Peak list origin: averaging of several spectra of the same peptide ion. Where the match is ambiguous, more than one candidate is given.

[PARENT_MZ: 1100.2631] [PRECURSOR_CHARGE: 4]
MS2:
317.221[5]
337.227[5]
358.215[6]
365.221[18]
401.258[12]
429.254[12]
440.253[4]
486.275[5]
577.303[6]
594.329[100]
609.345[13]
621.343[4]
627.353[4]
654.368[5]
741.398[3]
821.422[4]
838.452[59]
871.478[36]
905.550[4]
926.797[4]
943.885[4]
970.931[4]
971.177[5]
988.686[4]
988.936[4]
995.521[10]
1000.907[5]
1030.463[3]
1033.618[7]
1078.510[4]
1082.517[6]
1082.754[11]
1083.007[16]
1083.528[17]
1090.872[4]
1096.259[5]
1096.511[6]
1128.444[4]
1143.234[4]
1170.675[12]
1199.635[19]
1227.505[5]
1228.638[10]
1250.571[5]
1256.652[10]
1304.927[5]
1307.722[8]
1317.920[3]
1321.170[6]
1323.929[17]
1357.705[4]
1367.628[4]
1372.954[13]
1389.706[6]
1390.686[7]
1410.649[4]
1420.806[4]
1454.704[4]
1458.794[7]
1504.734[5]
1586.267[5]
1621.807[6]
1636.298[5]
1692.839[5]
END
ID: PLFGYC(cam)C(cam)SGVVYTEHDN(deam)PEETMYQVLHHQFVASALAVK (confidence 60%)
Fragment matches:
y3	317.221
b3	358.215
y11-NH3²⁺	577.303
y12²⁺	654.368
y22³⁺	838.452
y9	905.550
b17²⁺	1000.907
y10	1033.618
y11	1170.675
y21²⁺	1199.635
y12	1307.722
y13	1420.806

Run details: Material from Escherichia coli was analysed. Fragmentation = HCD.